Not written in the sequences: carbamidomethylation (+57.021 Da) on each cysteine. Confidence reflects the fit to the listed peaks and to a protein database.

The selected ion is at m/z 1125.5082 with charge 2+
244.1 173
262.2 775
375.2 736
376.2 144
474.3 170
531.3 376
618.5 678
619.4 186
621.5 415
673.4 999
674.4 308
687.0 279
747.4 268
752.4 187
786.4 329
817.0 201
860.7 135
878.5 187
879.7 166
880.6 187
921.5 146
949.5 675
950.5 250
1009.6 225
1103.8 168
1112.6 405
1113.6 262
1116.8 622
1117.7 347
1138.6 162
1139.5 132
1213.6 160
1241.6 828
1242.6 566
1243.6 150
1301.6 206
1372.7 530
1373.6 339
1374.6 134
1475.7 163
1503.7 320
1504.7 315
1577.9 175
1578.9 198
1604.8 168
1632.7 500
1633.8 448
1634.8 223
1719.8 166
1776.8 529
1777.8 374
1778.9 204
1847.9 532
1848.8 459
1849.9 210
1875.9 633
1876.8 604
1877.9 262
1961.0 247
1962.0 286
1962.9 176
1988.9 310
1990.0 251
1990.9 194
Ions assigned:
ion	m/z
y2+ +DK	262.2
y3+ +I	375.2
y4+ +V	474.3
y5+ +G	531.3
y6+ +S	618.5
y7+ +E	747.4
y8+ +M	878.5
y9+ +M	1009.6
y10+ +E	1138.6
y11+ +Y	1301.6
y13+ +LY	1577.9
b6+	673.4
b7+ +L	786.4
b8+ +Y	949.5
b9+ +Y	1112.6
b10+ +E	1241.6
b10++	621.5
b11+ +M	1372.7
b11++	687.0
b12+ +M	1503.7
b12++	752.4
b13+ +E	1632.7
b13++	817.0
b14+ +S	1719.8
b15+ +G	1776.8
b16+ +V	1875.9
b17+ +I	1988.9
a8+	921.5
a10+	1213.6
a12+	1475.7
parent-H2O++	1116.8
y3+ isotope	376.2
y6+ isotope	619.4
b6+ isotope	674.4
b8+ isotope	950.5
b9+ isotope	1113.6
y10+ isotope	1139.5
b10+ isotope	1242.6
b11+ isotope	1373.6
b12+ isotope	1504.7
y13+ isotope	1578.9
b13+ isotope	1633.8
b15+ isotope	1777.8
b16+ isotope	1876.8
b17+ isotope	1990.0
Match: TREGNDLYYEMMESGVIDK
Chance of being right: 99%
Modified residues: none
Formula: C95H148N24O35S2
Calculated mass: 2248.9980 Da
Error: +1.7 ppm
Backbone bonds with an ion: 12 of 18
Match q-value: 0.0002
Precursor neutral mass: 2249.002 Da

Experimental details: Sample conditions: organism: enrichment culture (Acetobacterium wieringae and Comamonas sp.); material: cells; medium: H2/bicarbonate minimal medium; treatment: isoprene; time: 10 days. The protease used was trypsin. Acquired on Orbitrap Fusion Lumos with HCD. Fragment m/z values are accurate only to about 0.5.